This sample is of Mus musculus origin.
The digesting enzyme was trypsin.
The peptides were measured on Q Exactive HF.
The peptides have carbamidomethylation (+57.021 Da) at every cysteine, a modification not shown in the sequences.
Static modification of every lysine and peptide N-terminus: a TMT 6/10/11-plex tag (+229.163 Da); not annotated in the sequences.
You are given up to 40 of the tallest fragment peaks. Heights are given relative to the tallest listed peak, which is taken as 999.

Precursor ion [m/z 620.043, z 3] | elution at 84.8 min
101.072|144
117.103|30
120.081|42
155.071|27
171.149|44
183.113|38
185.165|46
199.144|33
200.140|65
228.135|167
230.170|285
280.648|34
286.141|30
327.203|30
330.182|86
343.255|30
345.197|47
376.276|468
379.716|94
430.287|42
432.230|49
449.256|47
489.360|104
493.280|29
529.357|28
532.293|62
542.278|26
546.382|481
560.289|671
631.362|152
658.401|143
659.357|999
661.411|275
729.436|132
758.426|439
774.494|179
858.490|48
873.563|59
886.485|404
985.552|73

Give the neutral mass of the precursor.
1857.107 Da, from (m/z − 1.00728) × 3.

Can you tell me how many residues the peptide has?
It contains 13 residues.

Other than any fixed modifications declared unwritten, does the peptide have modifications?
None to report.

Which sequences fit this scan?
DSQVVQVVLDGLK
How sure: very strong

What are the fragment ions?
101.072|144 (Imm-Q)
117.103|30 (unknown)
120.081|42 (unknown)
155.071|27 (unknown)
171.149|44 (internal VV-CO)
183.113|38 (unknown)
185.165|46 (unknown)
199.144|33 (internal VV)
200.140|65 (internal QV-CO)
228.135|167 (internal QV)
230.170|285 (tag ion)
280.648|34 (unknown)
286.141|30 (internal LDG)
327.203|30 (internal QVV)
330.182|86 (unknown)
343.255|30 (unknown)
345.197|47 (b1)
376.276|468 (y1)
379.716|94 (unknown)
430.287|42 (unknown)
432.230|49 (b2)
449.256|47 (unknown)
489.360|104 (y2)
493.280|29 (unknown)
529.357|28 (y3-NH3)
532.293|62 (a3)
542.278|26 (b3-H2O)
546.382|481 (y3)
560.289|671 (b3)
631.362|152 (a4)
658.401|143 (unknown)
659.357|999 (b4)
661.411|275 (y4)
729.436|132 (unknown)
758.426|439 (b5)
774.494|179 (y5)
858.490|48 (a6)
873.563|59 (y6)
886.485|404 (b6)
985.552|73 (b7)

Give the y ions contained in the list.
y1, y2, y3, y4, y5 and y6.